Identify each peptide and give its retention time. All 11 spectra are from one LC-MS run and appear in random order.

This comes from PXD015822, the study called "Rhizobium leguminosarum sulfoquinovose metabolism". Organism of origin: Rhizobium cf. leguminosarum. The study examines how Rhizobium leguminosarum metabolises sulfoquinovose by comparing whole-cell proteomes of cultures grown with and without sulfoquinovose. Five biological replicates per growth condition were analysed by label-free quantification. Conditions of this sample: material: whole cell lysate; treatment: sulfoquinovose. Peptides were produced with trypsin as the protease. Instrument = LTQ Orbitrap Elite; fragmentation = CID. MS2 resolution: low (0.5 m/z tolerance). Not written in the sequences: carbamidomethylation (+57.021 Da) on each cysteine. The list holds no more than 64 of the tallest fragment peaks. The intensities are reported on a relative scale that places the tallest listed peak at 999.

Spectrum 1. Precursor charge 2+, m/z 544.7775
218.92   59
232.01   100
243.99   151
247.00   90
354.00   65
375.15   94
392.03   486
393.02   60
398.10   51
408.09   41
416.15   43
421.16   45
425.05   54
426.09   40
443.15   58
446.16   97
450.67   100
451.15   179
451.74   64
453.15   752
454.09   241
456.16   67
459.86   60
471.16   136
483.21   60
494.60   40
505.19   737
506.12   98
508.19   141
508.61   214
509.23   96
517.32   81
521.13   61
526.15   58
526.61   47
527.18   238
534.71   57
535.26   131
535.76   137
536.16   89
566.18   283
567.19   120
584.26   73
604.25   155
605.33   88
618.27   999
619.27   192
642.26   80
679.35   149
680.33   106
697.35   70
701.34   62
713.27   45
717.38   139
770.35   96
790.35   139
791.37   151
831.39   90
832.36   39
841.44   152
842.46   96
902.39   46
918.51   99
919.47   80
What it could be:
#1 EGANVLLCGR: secure
Assigned peaks: 232.01 y2, 354.00 b4-18, 392.03 y3, 393.02 y3 M+1, 416.15 y7^2+, 453.15 b5-18, 471.16 b5, 505.19 y4, 506.12 y4 M+1, 535.76 parent-18^2+, 566.18 b6-18, 584.26 b6, 618.27 y5, 619.27 y5 M+1, 679.35 b7-18, 697.35 b7, 717.38 y6, 831.39 y7, 832.36 y7 M+1, 902.39 y8
Elution time: 37.7 minutes

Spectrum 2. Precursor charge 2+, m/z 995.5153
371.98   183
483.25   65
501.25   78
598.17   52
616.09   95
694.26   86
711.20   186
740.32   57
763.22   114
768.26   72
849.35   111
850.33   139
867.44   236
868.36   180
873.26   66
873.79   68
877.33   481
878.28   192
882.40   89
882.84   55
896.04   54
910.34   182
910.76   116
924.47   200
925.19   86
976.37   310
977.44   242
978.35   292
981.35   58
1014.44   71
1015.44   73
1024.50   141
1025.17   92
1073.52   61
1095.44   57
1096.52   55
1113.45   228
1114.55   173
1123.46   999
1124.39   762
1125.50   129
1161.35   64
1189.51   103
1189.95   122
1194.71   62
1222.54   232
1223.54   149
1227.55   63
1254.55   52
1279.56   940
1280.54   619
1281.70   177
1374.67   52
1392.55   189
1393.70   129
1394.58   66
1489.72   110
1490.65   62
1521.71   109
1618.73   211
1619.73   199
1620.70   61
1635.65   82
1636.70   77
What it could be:
#1 ILQDQLGVFVNFDEPQK: secure
Assigned peaks: 483.25 y4-18, 501.25 y4, 616.09 y5, 694.26 b6-17, 711.20 b6, 740.32 a7, 763.22 y6, 768.26 b7, 849.35 b8-18, 850.33 b8-17, 867.44 b8, 877.33 y7, 878.28 y7 M+1, 882.40 y15^2+, 976.37 y8, 977.44 y8 M+1, 1014.44 b9, 1095.44 b10-18, 1113.45 b10, 1114.55 b10 M+1, 1123.46 y9, 1124.39 y9 M+1, 1222.54 y10, 1223.54 y10 M+1, 1227.55 b11, 1279.56 y11, 1280.54 y11 M+1, 1392.55 y12, 1393.70 y12 M+1, 1489.72 b13, 1490.65 b13 M+1, 1618.73 b14, 1619.73 b14 M+1, 1635.65 y14, 1636.70 y14 M+1
Elution time: 93.0 minutes

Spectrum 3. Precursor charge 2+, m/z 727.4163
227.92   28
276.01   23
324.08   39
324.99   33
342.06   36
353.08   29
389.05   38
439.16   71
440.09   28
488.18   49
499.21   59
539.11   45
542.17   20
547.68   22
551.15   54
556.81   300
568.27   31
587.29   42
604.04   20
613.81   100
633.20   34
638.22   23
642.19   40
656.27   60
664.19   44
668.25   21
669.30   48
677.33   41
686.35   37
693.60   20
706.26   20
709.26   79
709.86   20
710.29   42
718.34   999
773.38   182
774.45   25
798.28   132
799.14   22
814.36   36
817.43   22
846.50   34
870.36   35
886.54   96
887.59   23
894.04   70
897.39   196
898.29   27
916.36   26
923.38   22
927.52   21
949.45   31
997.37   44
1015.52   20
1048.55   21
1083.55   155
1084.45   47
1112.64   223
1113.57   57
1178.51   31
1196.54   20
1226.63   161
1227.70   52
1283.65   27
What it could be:
#1 QVNPELSVVVLEK: secure
Assigned peaks: 276.01 y2, 324.08 b3-18, 342.06 b3, 389.05 y3, 439.16 b4, 440.09 b4 M+1, 488.18 y4, 551.15 b5-17, 556.81 y10^2+, 568.27 b5, 587.29 y5, 613.81 y11^2+, 664.19 b6-17, 669.30 y6-17, 686.35 y6, 718.34 parent-18^2+, 773.38 y7, 774.45 y7 M+1, 886.54 y8, 887.59 y8 M+1, 949.45 b9-17, 1015.52 y9, 1048.55 b10-17, 1112.64 y10, 1113.57 y10 M+1, 1226.63 y11, 1227.70 y11 M+1
Elution time: 68.4 minutes

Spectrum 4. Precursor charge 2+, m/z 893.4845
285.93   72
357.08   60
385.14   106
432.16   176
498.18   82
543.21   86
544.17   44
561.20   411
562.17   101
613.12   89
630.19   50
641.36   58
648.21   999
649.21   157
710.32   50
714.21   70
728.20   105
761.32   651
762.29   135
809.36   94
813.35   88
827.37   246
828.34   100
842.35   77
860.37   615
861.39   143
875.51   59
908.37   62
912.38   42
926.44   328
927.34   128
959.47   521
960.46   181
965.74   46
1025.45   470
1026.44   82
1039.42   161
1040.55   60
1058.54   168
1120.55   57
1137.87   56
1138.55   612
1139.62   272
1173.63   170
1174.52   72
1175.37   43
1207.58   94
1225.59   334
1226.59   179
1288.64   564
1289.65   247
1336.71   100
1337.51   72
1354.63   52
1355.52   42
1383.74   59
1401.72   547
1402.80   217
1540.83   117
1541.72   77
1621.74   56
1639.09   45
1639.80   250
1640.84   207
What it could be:
#1 VDAVIDDVVVLSEWVK: secure
Assigned peaks: 285.93 b3, 357.08 a4, 385.14 b4, 432.16 y3, 498.18 b5, 543.21 y4-18, 561.20 y4, 562.17 y4 M+1, 613.12 b6, 630.19 y5-18, 648.21 y5, 649.21 y5 M+1, 710.32 b7-18, 728.20 b7, 761.32 y6, 762.29 y6 M+1, 809.36 b8-18, 827.37 b8, 828.34 b8 M+1, 842.35 y7-18, 860.37 y7, 861.39 y7 M+1, 908.37 b9-18, 926.44 b9, 927.34 b9 M+1, 959.47 y8, 960.46 y8 M+1, 1025.45 b10, 1026.44 b10 M+1, 1058.54 y9, 1120.55 b11-18, 1138.55 b11, 1139.62 b11 M+1, 1173.63 y10, 1174.52 y10 M+1, 1207.58 b12-18, 1225.59 b12, 1226.59 b12 M+1, 1288.64 y11, 1289.65 y11 M+1, 1336.71 b13-18, 1354.63 b13, 1355.52 b13 M+1, 1383.74 y12-18, 1401.72 y12, 1402.80 y12 M+1, 1540.83 b14, 1541.72 b14 M+1, 1621.74 b15-18, 1639.80 b15, 1640.84 b15 M+1
Elution time: 113.9 minutes

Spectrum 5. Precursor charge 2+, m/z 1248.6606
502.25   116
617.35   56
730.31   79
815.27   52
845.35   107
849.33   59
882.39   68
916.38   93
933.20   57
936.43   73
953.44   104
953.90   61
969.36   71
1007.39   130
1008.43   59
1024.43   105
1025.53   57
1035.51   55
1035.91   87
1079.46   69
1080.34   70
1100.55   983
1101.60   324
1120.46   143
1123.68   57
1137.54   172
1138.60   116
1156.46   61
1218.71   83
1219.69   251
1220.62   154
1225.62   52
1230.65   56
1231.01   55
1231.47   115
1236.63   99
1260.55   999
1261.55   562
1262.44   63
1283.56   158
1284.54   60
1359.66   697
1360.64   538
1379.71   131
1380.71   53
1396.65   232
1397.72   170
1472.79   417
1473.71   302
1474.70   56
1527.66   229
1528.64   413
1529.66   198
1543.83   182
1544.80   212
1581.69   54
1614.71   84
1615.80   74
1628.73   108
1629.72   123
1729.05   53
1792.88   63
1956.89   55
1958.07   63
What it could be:
#1 AILELGGNNAAIVCPSADLDLTLR: secure
Assigned peaks: 502.25 y4, 617.35 y5, 730.31 y6, 845.35 y7, 882.39 b9, 916.38 y8, 936.43 b10-17, 953.44 b10, 1007.39 b11-17, 1008.43 b11-17 M+1, 1024.43 b11, 1025.53 b11 M+1, 1035.91 y20^2+, 1100.55 y10, 1101.60 y10 M+1, 1120.46 b12-17, 1137.54 b12, 1138.60 b12 M+1, 1156.46 y22^2+, 1218.71 b13-18, 1219.69 b13-17, 1220.62 b13-17 M+1, 1236.63 b13, 1260.55 y11, 1261.55 y11 M+1, 1359.66 y12, 1360.64 y12 M+1, 1379.71 b14-17, 1380.71 b14-17 M+1, 1396.65 b14, 1397.72 b14 M+1, 1472.79 y13, 1473.71 y13 M+1, 1543.83 y14, 1544.80 y14 M+1, 1614.71 y15, 1615.80 y15 M+1, 1956.89 y19, 1958.07 y19 M+1
Elution time: 104.2 minutes

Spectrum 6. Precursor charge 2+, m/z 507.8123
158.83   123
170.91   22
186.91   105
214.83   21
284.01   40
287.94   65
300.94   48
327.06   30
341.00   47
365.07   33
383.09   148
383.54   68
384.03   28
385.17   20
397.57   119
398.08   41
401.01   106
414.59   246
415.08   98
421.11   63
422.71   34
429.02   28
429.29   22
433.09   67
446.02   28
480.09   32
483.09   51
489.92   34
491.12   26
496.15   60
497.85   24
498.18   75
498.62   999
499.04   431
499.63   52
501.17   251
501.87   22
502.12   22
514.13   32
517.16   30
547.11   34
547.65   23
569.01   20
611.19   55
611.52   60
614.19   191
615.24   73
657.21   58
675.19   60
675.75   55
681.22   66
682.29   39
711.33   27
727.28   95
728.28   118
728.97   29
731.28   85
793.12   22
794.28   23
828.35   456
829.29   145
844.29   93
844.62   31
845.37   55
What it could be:
#1 SVTLIPLSGK: probable
Assigned peaks: 158.83 a2, 186.91 b2, 287.94 b3, 383.09 b4-18, 401.01 b4, 414.59 y8^2+, 483.09 y5-18, 496.15 b5-18, 498.62 parent-18^2+, 501.17 y5, 514.13 b5, 611.19 b6, 614.19 y6, 615.24 y6 M+1, 727.28 y7, 828.35 y8, 829.29 y8 M+1
Elution time: 58.4 minutes

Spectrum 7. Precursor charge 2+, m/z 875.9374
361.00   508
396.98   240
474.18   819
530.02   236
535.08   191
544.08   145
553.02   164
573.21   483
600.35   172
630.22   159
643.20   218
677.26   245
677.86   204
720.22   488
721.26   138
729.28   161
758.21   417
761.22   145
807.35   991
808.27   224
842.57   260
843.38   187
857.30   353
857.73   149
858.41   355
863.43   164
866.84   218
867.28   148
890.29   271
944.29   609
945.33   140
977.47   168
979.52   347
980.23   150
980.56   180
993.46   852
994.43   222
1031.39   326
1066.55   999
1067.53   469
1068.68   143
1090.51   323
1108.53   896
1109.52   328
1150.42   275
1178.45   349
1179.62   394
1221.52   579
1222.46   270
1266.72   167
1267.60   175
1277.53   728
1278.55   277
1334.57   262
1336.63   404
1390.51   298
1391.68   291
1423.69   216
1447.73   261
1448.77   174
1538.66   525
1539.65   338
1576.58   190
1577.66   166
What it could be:
#1 IVDSDLDWSFVLWR: probable
Assigned peaks: 361.00 y2, 474.18 y3, 530.02 b5, 573.21 y4, 643.20 b6, 720.22 y5, 721.26 y5 M+1, 758.21 b7, 807.35 y6, 808.27 y6 M+1, 866.84 parent-18^2+, 944.29 b8, 945.33 b8 M+1, 993.46 y7, 994.43 y7 M+1, 1031.39 b9, 1108.53 y8, 1109.52 y8 M+1, 1150.42 a10, 1178.45 b10, 1221.52 y9, 1222.46 y9 M+1, 1277.53 b11, 1278.55 b11 M+1, 1336.63 y10, 1390.51 b12, 1391.68 b12 M+1, 1423.69 y11, 1538.66 y12, 1539.65 y12 M+1, 1576.58 b13, 1577.66 b13 M+1
Elution time: 111.4 minutes

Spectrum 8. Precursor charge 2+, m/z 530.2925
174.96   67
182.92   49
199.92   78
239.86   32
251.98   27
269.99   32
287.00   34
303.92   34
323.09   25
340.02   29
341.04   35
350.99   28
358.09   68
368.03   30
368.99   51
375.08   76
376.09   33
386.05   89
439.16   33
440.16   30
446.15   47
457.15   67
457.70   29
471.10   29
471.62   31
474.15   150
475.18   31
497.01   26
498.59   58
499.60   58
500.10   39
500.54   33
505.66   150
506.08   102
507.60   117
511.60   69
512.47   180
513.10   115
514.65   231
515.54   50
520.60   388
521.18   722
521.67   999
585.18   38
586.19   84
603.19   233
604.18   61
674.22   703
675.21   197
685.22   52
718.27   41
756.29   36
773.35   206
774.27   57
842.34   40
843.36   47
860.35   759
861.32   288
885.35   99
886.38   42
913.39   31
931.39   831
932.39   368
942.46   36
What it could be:
#1 KASVAEVAER: secure
Assigned peaks: 174.96 y1, 182.92 b2-17, 269.99 b3-17, 368.03 b4-18, 375.08 y3, 386.05 b4, 439.16 b5-18, 474.15 y4, 475.18 y4 M+1, 521.67 parent-18^2+, 585.18 y5-18, 586.19 b6, 603.19 y5, 604.18 y5 M+1, 674.22 y6, 675.21 y6 M+1, 685.22 b7, 773.35 y7, 774.27 y7 M+1, 842.34 y8-18, 843.36 y8-17, 860.35 y8, 861.32 y8 M+1, 885.35 b9, 886.38 b9 M+1, 913.39 y9-18, 931.39 y9, 932.39 y9 M+1
Elution time: 19.2 minutes

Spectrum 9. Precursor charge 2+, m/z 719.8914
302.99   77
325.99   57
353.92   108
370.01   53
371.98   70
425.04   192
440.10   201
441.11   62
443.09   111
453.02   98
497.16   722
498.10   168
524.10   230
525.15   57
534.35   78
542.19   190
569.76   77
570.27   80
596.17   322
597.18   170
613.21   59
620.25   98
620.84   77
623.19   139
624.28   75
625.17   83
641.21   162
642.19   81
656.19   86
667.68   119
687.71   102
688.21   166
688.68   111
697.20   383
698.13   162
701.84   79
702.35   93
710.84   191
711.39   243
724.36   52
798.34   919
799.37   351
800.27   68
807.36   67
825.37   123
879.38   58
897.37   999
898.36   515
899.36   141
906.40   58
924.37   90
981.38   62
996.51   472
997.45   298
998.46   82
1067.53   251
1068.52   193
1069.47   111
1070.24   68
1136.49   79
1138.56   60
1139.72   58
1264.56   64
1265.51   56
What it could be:
#1 AGATAAVVTTVGHQR: secure
Assigned peaks: 302.99 y2, 371.98 b5, 425.04 b6-18, 440.10 y3, 441.11 y3 M+1, 443.09 b6, 497.16 y4, 498.10 y4 M+1, 524.10 b7-18, 525.15 b7-18 M+1, 534.35 y10^2+, 542.19 b7, 569.76 y11^2+, 596.17 y5, 613.21 a8, 620.25 y12^2+, 623.19 b8-18, 624.28 b8-18 M+1, 641.21 b8, 642.19 b8 M+1, 697.20 y6, 698.13 y6 M+1, 710.84 parent-18^2+, 724.36 b9-18, 798.34 y7, 799.37 y7 M+1, 825.37 b10-18, 879.38 y8-18, 897.37 y8, 898.36 y8 M+1, 924.37 b11-18, 981.38 b12-18, 996.51 y9, 997.45 y9 M+1, 1067.53 y10, 1068.52 y10 M+1, 1136.49 b13, 1138.56 y11, 1264.56 b14, 1265.51 b14 M+1
Elution time: 26.8 minutes

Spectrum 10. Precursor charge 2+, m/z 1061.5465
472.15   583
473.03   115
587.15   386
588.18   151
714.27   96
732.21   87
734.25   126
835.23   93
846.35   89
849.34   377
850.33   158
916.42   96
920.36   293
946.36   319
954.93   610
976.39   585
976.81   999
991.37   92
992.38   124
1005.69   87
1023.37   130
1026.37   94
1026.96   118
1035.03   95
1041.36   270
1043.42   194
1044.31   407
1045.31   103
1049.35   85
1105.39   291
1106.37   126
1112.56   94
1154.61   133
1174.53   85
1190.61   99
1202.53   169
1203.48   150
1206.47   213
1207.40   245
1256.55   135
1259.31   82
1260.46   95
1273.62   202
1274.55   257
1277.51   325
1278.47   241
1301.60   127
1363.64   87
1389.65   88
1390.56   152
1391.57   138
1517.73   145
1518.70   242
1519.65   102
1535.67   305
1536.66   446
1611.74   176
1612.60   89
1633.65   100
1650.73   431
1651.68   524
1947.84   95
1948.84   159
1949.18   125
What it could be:
#1 LAAVETFLATNAADFDPTVR: secure
Assigned peaks: 472.15 y4, 473.03 y4 M+1, 587.15 y5, 588.18 y5 M+1, 714.27 b7-18, 732.21 b7, 734.25 y6, 849.34 y7, 850.33 y7 M+1, 916.42 b9, 920.36 y8, 991.37 y9, 1105.39 y10, 1106.37 y10 M+1, 1174.53 a12, 1202.53 b12, 1203.48 b12 M+1, 1206.47 y11, 1256.55 b13-17, 1260.46 y12-17, 1273.62 b13, 1277.51 y12, 1278.47 y12 M+1, 1390.56 y13, 1391.57 y13 M+1, 1517.73 b15-18, 1518.70 b15-17, 1535.67 b15, 1633.65 b16-17, 1650.73 b16, 1651.68 b16 M+1, 1947.84 b19
Elution time: 100.4 minutes

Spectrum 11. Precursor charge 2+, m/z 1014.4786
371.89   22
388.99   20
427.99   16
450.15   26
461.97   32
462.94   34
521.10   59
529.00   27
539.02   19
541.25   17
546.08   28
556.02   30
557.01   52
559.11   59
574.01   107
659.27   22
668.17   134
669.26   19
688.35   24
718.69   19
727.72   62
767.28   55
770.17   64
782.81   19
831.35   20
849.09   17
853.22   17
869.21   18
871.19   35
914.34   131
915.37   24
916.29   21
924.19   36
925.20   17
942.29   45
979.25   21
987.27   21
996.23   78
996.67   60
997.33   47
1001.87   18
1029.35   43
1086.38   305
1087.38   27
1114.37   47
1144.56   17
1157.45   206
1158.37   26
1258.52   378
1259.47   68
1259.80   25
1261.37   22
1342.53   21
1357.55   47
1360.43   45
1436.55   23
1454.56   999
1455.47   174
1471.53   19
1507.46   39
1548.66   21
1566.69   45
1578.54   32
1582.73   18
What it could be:
#1 WSDGQPVTAGDFVFAFQR: secure
Assigned peaks: 388.99 b3, 427.99 b4-18, 450.15 y3, 521.10 y4, 546.08 a5, 556.02 b5-18, 557.01 b5-17, 574.01 b5, 668.17 y5, 669.26 y5 M+1, 727.72 y13^2+, 767.28 y6, 770.17 b7, 853.22 b8-18, 871.19 b8, 914.34 y7, 915.37 y7 M+1, 924.19 b9-18, 942.29 b9, 1029.35 y8, 1086.38 y9, 1087.38 y9 M+1, 1114.37 b11, 1157.45 y10, 1158.37 y10 M+1, 1258.52 y11, 1259.47 y11 M+1, 1261.37 b12, 1342.53 b13-18, 1357.55 y12, 1360.43 b13, 1436.55 y13-18, 1454.56 y13, 1455.47 y13 M+1, 1507.46 b14, 1578.54 b15
Elution time: 97.1 minutes